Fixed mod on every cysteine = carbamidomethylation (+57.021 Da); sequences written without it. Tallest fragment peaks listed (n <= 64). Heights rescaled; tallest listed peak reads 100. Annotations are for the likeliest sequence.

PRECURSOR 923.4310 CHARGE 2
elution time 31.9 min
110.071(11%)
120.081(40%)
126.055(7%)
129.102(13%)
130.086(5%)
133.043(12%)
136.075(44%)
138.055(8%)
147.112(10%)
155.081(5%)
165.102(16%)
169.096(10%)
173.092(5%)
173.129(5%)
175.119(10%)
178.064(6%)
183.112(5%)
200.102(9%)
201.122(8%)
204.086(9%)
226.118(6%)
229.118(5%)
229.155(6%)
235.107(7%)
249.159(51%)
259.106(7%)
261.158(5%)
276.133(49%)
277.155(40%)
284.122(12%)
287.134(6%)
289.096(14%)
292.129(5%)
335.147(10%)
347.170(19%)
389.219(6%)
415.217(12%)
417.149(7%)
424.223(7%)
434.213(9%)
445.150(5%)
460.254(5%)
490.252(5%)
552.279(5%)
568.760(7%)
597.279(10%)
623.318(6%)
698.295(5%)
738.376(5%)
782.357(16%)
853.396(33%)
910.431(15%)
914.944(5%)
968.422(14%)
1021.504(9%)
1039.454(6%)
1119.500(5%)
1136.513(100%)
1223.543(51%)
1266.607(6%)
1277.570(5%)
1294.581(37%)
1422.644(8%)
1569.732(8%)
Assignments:
120.081 imm. F
133.043 imm. C(cam)
136.075 imm. Y
169.096 internal PA
175.119 y1
200.102 internal QA
249.159 a2
261.158 internal IF
276.133 internal FQ
277.155 b2
284.122 internal PAD
287.134 internal QAS
292.129 internal QY
335.147 y2
347.170 internal FQA
389.219 internal IFQ
424.223 b3
434.213 y3
460.254 internal IFQA
552.279 b4
568.760 y10++
597.279 y4
623.318 b5
782.357 y6
853.396 y7
968.422 y8
1039.454 y9
1136.513 y10
1223.543 y11
1294.581 y12
1422.644 y13
Possible peptides:
1) YIFQASPADAGQYVCR: 0.99
Mods: only the fixed ones; Theoretical neutral mass: 1844.8516 Da; Mass error: -2.2 ppm; Matched intensity: 72%; Protein match: Basement membrane-specific heparan sulfate proteoglycan core protein (HSPG2, P98160); Location: 2297-2312; Taxon: Homo sapiens; Precursor neutral mass: 1844.847 Da

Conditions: Sample source (organism): Homo sapiens. The sample: material: urine; clinical group: healthy; extract: protein fraction (ultrafiltration retentate, digested); fraction: fraction 3-5; method: LC-MS/MS, Q Exactive. Ion dissociation was performed by HCD.